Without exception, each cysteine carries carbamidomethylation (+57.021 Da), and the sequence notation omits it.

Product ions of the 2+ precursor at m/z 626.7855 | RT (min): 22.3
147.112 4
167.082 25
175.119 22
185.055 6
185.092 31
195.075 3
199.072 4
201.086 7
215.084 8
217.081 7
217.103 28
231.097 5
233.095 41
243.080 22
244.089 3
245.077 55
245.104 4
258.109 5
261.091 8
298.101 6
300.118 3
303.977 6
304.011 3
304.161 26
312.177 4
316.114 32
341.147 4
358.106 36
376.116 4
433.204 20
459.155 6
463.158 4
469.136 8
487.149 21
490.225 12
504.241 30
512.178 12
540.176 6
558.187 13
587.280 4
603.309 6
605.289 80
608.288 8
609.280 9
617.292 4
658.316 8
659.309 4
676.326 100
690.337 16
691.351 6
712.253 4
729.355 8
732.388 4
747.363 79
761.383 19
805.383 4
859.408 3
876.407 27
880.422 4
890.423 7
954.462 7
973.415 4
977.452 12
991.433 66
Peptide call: SSTSEASLGEER - fairly high, 90%
PTMs: none
Monoisotopic mass: 1251.5579 Da
Precursor mass error: -1.1 ppm
Protein match: WD repeat-containing protein 81 (WDR81, A0A3S5ZPK5)
Observed mass: 1251.556 Da
Order not fixed by the main ion series: S1-T3
Fragment assignments: y1+ 175.119; y2+ 304.161; y3+ 433.204; y4+ 490.225; y5+ 603.309; y6+ 690.337; y7+ 761.383; y8+ 890.423; y9+ 977.452; b3-H2O+ 258.109
Another precursor seems to contribute: EMDEAATAEER/2 at m/z 626.26, with b2+ 261.091; b3+ 376.116; y4+ 504.241; y5+ 605.289; y6+ 676.326; y7+ 747.363; y8+ 876.407; y9+ 991.433

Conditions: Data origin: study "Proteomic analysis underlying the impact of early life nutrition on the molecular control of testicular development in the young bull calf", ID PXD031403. Species of origin: Bos taurus. Experimental condition: material: testes parenchyma. Proteolytic enzyme: trypsin. For these measurements the instrument was Q Exactive and fragmentation was done by HCD.